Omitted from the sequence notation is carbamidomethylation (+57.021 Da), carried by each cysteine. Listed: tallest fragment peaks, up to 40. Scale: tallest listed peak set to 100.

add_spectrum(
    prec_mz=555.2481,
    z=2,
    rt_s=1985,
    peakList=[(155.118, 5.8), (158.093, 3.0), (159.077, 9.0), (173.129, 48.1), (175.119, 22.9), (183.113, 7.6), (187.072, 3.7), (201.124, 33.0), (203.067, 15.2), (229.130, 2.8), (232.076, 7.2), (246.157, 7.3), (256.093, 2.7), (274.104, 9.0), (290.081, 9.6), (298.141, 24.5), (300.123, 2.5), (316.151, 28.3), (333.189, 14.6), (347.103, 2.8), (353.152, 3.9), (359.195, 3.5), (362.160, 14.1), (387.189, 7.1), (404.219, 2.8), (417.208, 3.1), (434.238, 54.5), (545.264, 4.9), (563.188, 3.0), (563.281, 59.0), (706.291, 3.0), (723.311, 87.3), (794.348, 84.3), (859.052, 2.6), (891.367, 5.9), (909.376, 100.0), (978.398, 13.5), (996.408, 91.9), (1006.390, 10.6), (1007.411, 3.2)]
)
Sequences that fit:
1) LSDACETSAR (firm, 99%)
Mods: only the fixed ones | Formula: C42H72N14O19S | Precursor mass error: -0.2 ppm | Explained intensity: 96% | Bond coverage: 9 of 9 | Protein: S-methyl-5'-thioadenosine phosphorylase (mtaP, Q5LNZ2) | Protein's organism: Ruegeria pomeroyi | Precursor neutral mass: 1108.482 Da | Residues the ladder does not order: none
Fragment matches: 158.093 is y1-NH3, 159.077 is internal SA, 173.129 is a2, 175.119 is y1, 183.113 is b2-H2O, 187.072 is internal DA, 201.124 is b2, 203.067 is internal SD, 229.130 is y2-NH3, 232.076 is internal AC, 246.157 is y2, 256.093 is internal SDA-H2O, 274.104 is internal SDA, 290.081 is internal CE, 298.141 is b3-H2O, 316.151 is b3, 333.189 is y3, 347.103 is internal DAC, 353.152 is y6-H2O^2, 359.195 is a4, 362.160 is y6^2, 387.189 is b4, 417.208 is y4-NH3, 434.238 is y4, 545.264 is y5-H2O, 563.281 is y5, 706.291 is y6-NH3, 723.311 is y6, 794.348 is y7, 891.367 is y8-H2O, 909.376 is y8, 978.398 is y9-H2O, 996.408 is y9

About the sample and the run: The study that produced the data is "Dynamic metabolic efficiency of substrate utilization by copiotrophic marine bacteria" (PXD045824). The study's record names Alteromonas macleodii and Ruegeria pomeroyi DSS-3. Protein extracts, tryptic digest; trap and C18 Reprosil-Gold nanoLC column, 190 min formic acid/acetonitrile gradient; Orbitrap Fusion, orbitrap MS1 at 240000 resolution, data-dependent ion-trap MS/MS, label-free. The sample: strain: DSS-3; material: cells; medium: acetate. Peptides were produced with trypsin as the protease. Instrument for these spectra: Orbitrap Fusion.